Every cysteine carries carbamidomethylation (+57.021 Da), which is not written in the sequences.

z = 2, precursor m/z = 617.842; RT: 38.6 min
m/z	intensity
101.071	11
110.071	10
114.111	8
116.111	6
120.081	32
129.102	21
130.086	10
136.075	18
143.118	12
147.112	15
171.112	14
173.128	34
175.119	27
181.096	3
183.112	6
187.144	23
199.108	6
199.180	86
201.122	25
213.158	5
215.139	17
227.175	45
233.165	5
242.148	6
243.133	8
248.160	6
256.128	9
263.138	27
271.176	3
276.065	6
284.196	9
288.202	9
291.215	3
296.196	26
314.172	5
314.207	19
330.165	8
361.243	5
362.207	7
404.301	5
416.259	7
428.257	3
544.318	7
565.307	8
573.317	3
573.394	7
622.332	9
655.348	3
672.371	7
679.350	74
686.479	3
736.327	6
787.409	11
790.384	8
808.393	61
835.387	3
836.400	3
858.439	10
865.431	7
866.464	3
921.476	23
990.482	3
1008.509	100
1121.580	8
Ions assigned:
175.119	y1 +R
288.202	y2 +L
565.307	y4 +YN
622.332	y5 +G
679.350	y6 +G
808.393	y7 +E
921.476	y8 +L
1008.509	y9 +S
227.175	b2 +IL
314.207	b3 +S
271.176	y2-NH3
790.384	y7-H2O
296.196	b3-H2O
199.180	a2
173.128	internal LS-CO
183.112	internal LS-H2O
201.122	internal LS
215.139	internal LE-CO
243.133	internal LE
330.165	internal SLE
136.075	imm. Y
Peptide candidates:
* ILSLEGGYNLR - 99%
Modified residues: none
Bond coverage: 8 of 10
From protein: Protein deacetylase HDAC6 (HDAC6, Q9UBN7)
Neutral mass: 1233.669 Da
Residues the ladder does not order: Y8-N9

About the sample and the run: Species: Homo sapiens. Spectra were acquired by HCD fragmentation.